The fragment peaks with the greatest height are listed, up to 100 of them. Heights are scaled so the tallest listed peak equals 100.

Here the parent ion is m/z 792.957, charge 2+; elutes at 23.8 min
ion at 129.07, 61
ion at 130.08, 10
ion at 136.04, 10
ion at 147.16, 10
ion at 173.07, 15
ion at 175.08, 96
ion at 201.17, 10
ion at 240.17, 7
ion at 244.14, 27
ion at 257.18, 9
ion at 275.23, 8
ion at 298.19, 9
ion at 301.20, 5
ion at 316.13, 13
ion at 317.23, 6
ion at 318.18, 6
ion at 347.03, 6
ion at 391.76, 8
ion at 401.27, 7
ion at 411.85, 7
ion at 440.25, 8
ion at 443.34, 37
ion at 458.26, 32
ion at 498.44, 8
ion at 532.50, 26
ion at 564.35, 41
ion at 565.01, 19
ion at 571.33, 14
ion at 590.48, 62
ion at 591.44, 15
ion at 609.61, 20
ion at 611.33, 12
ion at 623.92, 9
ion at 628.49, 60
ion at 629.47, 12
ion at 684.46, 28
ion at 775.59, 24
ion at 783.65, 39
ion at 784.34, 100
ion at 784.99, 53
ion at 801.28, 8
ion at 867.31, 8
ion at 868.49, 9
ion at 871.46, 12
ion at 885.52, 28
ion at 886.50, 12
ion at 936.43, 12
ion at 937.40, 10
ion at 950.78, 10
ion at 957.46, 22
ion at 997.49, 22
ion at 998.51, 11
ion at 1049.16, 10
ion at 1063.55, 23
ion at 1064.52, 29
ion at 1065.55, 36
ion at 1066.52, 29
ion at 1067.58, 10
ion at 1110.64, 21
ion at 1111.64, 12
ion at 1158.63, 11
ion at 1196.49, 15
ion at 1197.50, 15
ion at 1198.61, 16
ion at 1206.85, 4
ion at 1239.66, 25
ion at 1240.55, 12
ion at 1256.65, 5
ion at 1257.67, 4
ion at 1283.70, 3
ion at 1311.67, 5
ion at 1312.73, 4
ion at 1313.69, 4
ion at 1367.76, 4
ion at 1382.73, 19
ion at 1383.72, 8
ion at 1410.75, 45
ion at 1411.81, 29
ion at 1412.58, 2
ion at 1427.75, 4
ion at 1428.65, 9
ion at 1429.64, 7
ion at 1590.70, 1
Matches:
- SLKEIETRPGSIVR (0.99)
Elemental formula: C68H121N21O22 | Calculated monoisotopic mass: 1583.8995 Da | Backbone bonds with an ion: 10 of 13 | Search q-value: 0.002 | Peptide ends: one end was not made by the enzyme | Order taken from the database: S1-L2, P9-S11
Marked peaks: a2 at 173.07, y1 at 175.08, b2 at 201.17, y2-NH3 at 257.18, a3 at 301.20, b7 2+ at 401.27, b4-H2O at 440.25, y8 2+ at 443.34, b4 at 458.26, y10 2+ at 564.35, b5 at 571.33, y6-NH3 at 611.33, y6 at 628.49, y6 isotope at 629.47, prec-H2O 2+ at 783.65, b7 at 801.28, y8-NH3 at 868.49, y8 at 885.52, y8 isotope at 886.50, b8 at 957.46, y9-NH3 at 997.49, y9-NH3 isotope at 998.51, y10-NH3 at 1110.64, b11 at 1198.61, y11-NH3 at 1239.66, y11-NH3 isotope at 1240.55, y11 at 1256.65, y11 isotope at 1257.67, a12 at 1283.70, b12 at 1311.67, b12 isotope at 1312.73, y12-NH3 at 1367.76, a13 at 1382.73, b13 at 1410.75, b13 isotope at 1411.81

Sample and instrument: Digestion protease: trypsin. Acquisition: HCD on Orbitrap Fusion. Expect fragment mass errors of up to 0.5 m/z.